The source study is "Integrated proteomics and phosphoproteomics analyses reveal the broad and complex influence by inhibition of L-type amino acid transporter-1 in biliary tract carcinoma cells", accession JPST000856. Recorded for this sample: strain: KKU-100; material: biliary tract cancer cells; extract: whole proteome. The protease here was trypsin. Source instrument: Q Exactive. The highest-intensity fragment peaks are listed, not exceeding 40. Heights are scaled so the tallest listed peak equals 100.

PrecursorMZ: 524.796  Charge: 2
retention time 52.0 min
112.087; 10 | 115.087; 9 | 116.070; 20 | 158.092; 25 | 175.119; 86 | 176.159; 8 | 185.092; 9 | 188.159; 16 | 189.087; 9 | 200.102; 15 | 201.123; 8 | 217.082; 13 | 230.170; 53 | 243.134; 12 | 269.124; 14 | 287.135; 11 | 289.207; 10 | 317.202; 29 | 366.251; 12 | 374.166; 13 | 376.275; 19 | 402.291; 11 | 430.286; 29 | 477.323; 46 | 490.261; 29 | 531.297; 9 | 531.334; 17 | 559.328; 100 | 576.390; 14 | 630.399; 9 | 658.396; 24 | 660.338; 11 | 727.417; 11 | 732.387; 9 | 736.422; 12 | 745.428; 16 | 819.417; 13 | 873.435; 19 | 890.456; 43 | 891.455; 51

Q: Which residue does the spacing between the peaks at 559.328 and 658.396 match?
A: Gap: 99.068 | Match: valine (V) | Residue mass: 99.068

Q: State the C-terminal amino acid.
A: Arginine, written R.

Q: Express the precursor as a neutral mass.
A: 1047.577 Da, from (m/z − 1.00728) × 2.

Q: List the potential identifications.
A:
* [+229.1629]-SLEVSER | 90%
* [+229.1629]-SIEVSER | 5%

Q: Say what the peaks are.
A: {"112.087": "immonium R-NH3", "158.092": "y1-NH3", "175.119": "y1", "189.087": "int. SE-CO", "217.082": "int. SE", "230.170": "cleaved tag", "243.134": "int. LE", "287.135": "y2-NH3", "289.207": "a1", "317.202": "b1", "374.166": "y3-NH3", "402.291": "a2", "430.286": "b2", "490.261": "y4", "531.334": "a3", "559.328": "b3", "630.399": "a4", "658.396": "b4", "727.417": "b5-H2O", "732.387": "y6", "745.428": "b5"}

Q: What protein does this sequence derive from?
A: cAMP-dependent protein kinase type II-alpha regulatory subunit (PRKAR2A, P13861), residues 264 to 270; it is shared, with other genes numbering 1.

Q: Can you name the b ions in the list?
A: b1, b2, b3, b4 and b5.